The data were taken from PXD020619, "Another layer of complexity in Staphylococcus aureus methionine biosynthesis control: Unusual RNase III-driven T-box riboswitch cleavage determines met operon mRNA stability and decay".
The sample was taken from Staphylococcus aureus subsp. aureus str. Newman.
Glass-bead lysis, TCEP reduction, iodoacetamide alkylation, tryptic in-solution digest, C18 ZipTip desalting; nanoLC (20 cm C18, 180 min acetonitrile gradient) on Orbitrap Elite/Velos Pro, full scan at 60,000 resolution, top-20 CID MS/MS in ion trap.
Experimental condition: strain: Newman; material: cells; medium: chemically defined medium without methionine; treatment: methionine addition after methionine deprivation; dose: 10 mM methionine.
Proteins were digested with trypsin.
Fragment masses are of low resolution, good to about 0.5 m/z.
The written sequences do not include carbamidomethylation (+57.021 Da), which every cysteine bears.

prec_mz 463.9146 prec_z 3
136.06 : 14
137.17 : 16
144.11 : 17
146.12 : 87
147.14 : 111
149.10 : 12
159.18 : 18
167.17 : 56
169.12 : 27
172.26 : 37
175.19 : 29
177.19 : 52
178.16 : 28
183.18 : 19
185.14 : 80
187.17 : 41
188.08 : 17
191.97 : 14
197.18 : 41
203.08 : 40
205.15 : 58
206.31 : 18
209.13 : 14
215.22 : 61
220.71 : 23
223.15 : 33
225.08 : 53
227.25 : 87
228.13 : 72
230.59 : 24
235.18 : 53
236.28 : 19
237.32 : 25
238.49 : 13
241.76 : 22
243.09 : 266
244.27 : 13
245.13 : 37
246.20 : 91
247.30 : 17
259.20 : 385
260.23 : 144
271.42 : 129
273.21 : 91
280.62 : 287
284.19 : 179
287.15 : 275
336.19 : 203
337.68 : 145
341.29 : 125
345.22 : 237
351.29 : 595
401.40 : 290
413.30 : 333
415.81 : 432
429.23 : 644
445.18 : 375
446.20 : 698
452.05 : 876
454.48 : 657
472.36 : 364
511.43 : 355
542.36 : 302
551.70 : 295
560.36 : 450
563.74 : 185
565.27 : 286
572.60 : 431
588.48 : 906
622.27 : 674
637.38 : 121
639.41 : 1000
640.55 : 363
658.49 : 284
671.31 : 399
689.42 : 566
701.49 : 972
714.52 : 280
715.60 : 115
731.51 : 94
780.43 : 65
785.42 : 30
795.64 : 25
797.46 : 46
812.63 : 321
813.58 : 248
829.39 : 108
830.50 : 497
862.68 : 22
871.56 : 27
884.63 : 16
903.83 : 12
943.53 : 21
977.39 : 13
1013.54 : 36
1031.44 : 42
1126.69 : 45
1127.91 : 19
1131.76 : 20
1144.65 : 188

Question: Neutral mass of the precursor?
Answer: The m/z less the proton mass (1.00728), all multiplied by 3, is 1388.722 Da.

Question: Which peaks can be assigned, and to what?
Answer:
ion	m/z
y1+	147.14
b2-H2O+	243.09
y2+	246.20
b6-H2O++	336.19
y3-H2O+	341.29
b6++	345.22
y6++	351.29
y7++	415.81
b4-H2O+	429.23
y8++	472.36
b5-H2O+	542.36
b5+	560.36
y10++	565.27
b10++	572.60
y5+	588.48
b11++	622.27
b6+	689.42
y6+	701.49
y7+	830.50
y8+	943.53
b9-H2O+	1013.54
b9+	1031.44
b10-H2O+	1126.69
b10+	1144.65

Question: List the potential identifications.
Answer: EMSVLELNDLVK (prob. 99%)

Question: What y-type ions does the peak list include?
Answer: y1, y2, y5, y6, y7, y8 and y10.

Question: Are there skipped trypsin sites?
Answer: No missed cleavages.